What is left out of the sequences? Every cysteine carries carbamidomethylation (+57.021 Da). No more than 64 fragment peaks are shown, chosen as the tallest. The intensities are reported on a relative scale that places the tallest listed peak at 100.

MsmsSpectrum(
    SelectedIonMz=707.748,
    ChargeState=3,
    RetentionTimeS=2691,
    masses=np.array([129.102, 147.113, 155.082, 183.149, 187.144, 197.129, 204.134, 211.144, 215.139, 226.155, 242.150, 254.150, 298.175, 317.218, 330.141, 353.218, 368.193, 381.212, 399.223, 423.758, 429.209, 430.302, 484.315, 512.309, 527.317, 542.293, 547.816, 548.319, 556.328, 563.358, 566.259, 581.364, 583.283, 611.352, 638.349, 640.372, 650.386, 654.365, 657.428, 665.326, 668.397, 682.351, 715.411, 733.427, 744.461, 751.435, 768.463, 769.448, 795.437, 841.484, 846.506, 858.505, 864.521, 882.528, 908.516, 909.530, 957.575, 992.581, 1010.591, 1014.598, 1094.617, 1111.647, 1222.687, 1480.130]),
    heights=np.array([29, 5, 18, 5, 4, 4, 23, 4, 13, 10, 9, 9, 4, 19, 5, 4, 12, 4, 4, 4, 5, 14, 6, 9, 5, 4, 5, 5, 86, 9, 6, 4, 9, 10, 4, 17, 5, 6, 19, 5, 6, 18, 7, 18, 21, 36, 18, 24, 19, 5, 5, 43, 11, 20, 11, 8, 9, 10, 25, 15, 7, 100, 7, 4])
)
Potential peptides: {"ELKPLSTLQPGVNSGAVILGK": "very high"}
Mods: none
Chemical formula: C95H165N25O29
Calculated mass: 2120.2205 Da
Explained intensity: 78%
Bond coverage: 14 of 20
From protein: Tetratricopeptide repeat protein 5 (TTC5, Q8N0Z6)
Residues: 320-340
Species: Homo sapiens
Neutral mass: 2120.222 Da
Interpreted peaks: y1-H2O = 129.10; y1 = 147.11; internal PG = 155.08; internal PL-CO = 183.15; y2 = 204.13; internal PL = 211.14; a2 = 215.14; internal KP = 226.16; internal LQ = 242.15; internal PGV = 254.15; internal PLS = 298.18; y3 = 317.22; internal NSGA = 330.14; b3-H2O = 353.22; internal PGVN = 368.19; internal PLST = 399.22; y4 = 430.30; internal PLSTL = 512.31; y12-NH3++ = 547.82; y12-NH3++ M+1 = 548.32; y12++ = 556.33; b5-H2O = 563.36; b5 = 581.36; y13-H2O++ = 611.35; b6-H2O = 650.39; y7 = 657.43; b6 = 668.40; y8 = 744.46; b7-H2O = 751.44; b7 = 769.45; y9-NH3 = 841.48; y9 = 858.51; b8-H2O = 864.52; b8 = 882.53; y10 = 957.58; b9-H2O = 992.58; b9 = 1010.59; y11 = 1014.60; y12-NH3 = 1094.62; y12 = 1111.65; y13-NH3 = 1222.69

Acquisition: Source species: Homo sapiens. Fragmentation mode: HCD.